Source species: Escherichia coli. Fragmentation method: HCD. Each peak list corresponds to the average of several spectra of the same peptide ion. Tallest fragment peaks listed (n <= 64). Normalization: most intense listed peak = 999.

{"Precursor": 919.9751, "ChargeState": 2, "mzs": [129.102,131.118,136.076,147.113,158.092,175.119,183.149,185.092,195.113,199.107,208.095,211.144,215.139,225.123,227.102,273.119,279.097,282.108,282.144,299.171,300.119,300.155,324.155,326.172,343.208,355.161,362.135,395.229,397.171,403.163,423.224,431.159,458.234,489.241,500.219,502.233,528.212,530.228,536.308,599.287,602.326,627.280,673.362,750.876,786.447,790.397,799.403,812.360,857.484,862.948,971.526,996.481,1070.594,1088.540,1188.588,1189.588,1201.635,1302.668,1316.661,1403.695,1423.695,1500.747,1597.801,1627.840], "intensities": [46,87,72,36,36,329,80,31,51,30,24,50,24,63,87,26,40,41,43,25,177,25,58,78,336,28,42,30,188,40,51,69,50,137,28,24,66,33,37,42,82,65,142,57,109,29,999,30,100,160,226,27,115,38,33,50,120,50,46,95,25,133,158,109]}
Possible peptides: {"IQPPSDMVNALAIGAADR": "99%"}
Mods: none | Monoisotopic mass: 1837.9356 Da | Matched intensity: 66% | Backbone bonds with an ion: 13 of 17 | Order taken from the database: I1-Q2, G14-D17
Explained peaks: 158.092 [y1-NH3] | 175.119 [y1] | 185.092 [internal PS] | 195.113 [internal PP] | 225.123 [b2-NH3] | 273.119 [y2-NH3] | 282.108 [internal PSD-H2O] | 282.144 [internal PPS] | 299.171 [internal NAL] | 300.119 [internal PSD] | 397.171 [internal PPSD] | 431.159 [internal PSDM] | 489.241 [y5] | 528.212 [internal PPSDM] | 530.228 [internal PSDMV] | 602.326 [y6] | 627.280 [internal PPSDMV] | 673.362 [y7] | 750.876 [y15 2+] | 786.447 [y8] | 790.397 [y16-H2O 2+] | 799.403 [y16 2+] | 857.484 [y9] | 971.526 [y10] | 1070.594 [y11] | 1201.635 [y12] | 1316.661 [y13] | 1403.695 [y14] | 1500.747 [y15] | 1597.801 [y16]